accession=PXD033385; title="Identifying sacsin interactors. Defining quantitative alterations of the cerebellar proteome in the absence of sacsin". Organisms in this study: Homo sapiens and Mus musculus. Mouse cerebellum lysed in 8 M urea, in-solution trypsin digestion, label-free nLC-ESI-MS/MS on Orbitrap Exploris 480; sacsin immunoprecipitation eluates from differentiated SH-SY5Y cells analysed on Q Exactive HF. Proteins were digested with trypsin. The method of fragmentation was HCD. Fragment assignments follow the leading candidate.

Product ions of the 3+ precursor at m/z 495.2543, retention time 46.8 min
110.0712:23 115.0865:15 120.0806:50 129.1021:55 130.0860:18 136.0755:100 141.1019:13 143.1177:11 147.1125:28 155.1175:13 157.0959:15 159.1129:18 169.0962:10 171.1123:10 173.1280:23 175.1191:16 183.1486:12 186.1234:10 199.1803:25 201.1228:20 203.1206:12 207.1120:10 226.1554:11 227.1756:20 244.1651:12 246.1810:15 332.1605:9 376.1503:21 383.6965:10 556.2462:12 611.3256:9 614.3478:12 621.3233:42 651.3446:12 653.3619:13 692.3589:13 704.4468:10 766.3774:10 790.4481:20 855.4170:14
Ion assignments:
- 136.0755: imm. Y
- 129.1021: y1-H2O
- 621.3233: y5
- 147.1125: y1
- 376.1503: int(PYD)
- 130.0860: y1-NH3
- 246.1810: y2
- 855.4170: y7
- 692.3589: y6
- 203.1206: a2
- 332.1605: b3
- 611.3256: b6-H2O
Potential peptides:
1. VMTPTVYAPYDVK - very high, 99%
Chemical formula: C69H106N14O20S; Calculated monoisotopic mass: 1482.7429 Da; Error: -1.2 ppm; Matched intensity: 44%; Backbone bonds with an ion: 6 of 12; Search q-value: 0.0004; Protein: Neural cell adhesion molecule L1-like protein (Chl1, P70232); Protein's organism: Mus musculus; Order taken from the database: V1-T3, P4-V6, P9-D11